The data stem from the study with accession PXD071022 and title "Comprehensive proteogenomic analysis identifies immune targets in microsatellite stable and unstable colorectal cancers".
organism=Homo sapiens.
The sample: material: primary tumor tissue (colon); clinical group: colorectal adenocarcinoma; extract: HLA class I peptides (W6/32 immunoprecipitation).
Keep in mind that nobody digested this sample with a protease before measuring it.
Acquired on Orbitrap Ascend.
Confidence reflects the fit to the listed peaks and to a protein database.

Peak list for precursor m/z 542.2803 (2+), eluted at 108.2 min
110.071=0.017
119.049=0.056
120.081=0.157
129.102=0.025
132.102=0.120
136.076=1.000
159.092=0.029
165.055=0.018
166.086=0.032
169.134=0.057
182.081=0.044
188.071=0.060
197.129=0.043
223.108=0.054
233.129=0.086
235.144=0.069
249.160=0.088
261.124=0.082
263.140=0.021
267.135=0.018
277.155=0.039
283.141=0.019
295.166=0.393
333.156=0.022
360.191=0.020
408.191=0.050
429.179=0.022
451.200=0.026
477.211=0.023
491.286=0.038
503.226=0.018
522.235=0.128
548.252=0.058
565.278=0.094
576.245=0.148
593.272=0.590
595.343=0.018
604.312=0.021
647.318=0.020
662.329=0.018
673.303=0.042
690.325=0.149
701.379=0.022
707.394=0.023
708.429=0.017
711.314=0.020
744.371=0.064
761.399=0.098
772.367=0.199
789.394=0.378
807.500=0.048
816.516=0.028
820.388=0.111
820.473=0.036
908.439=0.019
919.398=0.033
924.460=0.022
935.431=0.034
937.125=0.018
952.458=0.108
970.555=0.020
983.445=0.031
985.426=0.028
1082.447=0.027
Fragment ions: 132.102 is y1 +L, 295.166 is y2 +Y, 491.286 is y4 +PV, 261.124 is b2 +PY, 408.191 is b3 +F, 522.235 is b4 +N, 593.272 is b5 +A, 690.325 is b6 +P, 789.394 is b7 +V, 952.458 is b8 +Y, 277.155 is y2-H2O, 576.245 is b5-NH3, 673.303 is b6-NH3, 772.367 is b7-NH3, 935.431 is b8-NH3, 233.129 is a2, 565.278 is a5, 662.329 is a6, 761.399 is a7, 924.460 is a8, 169.134 is int. PV-CO, 197.129 is int. PV, 235.144 is int. VY-CO, 263.140 is int. VY, 283.141 is int. NAP, 333.156 is int. FNA, 360.191 is int. PVY, 120.081 is Imm-F, 136.076 is Imm-Y
Candidate sequences:
1. PYFNAPVYL	99%
Molecular formula: C55H74N10O13 | Theoretical neutral mass: 1082.5437 Da | Mass error: +2.2 ppm | Cleavages seen: 7 of 8 | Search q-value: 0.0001 | From protein: H/ACA ribonucleoprotein complex subunit 1 (GAR1, Q9NY12) | Residues: 96-104 | Taxon: Homo sapiens